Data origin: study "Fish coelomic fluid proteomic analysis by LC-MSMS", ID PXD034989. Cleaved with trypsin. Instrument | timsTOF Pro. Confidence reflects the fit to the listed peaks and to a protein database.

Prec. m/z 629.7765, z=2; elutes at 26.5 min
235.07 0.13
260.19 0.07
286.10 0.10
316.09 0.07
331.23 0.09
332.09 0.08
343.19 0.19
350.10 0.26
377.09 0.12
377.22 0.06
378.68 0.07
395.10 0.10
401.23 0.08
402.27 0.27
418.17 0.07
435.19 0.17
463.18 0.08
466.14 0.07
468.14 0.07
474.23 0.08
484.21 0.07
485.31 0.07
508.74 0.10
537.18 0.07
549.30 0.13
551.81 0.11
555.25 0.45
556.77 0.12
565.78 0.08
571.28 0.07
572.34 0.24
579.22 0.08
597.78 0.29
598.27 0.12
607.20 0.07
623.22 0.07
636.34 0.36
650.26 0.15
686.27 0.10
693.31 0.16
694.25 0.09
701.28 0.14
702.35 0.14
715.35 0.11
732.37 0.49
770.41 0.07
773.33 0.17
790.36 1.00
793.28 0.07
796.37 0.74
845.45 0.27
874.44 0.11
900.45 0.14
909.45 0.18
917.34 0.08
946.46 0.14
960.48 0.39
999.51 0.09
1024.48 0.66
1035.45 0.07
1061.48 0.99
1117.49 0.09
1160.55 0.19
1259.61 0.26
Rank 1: SM[Oxidation]DLC[Carbamidomethyl]SM[Oxidation]AALK
Estimated confidence: confident
Mods: oxidation on M2, carbamidomethylation on C5 and oxidation on M7 | Elemental formula: C49H87N13O19S3 | Calculated mass: 1257.5403 Da | Cleavages seen: 8 of 10 | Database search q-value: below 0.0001 | Protein: Complement component 6, duplicate 2 (LOC116034818, A0A8D0DE00) | Protein positions: 940-950 | Order not fixed by the main ion series: S1-M2, L10-K11
Identified fragments: y2 (260.19) | b3-CH4SO (286.10) | y3 (331.23) | b3-H2O (332.09) | b3 (350.10) | C[Carbamidomethyl]SM[Oxidation]-H2O internal (377.09) | C[Carbamidomethyl]SM[Oxidation] internal (395.10) | y4 (402.27) | a4 (435.19) | b4 (463.18) | C[Carbamidomethyl]SM[Oxidation]A internal (466.14) | y5 (549.30) | y6-CH4SO (572.34) | precursor-CH4SO^2 (597.78) | b5 (623.22) | y6 (636.34) | y7-CH4SO (732.37) | b7-CH4SO (793.28) | y7 (796.37) | y8-CH4SO (845.45) | y8 (909.45) | y9-CH4SO (960.48) | y9 (1024.48)
Apparently also in the isolation window: VVDGVPHYMSR [z=2] - y5 (693.31) | y6 (790.36) | y8 (946.46) | y9 (1061.48) | y10 (1160.55)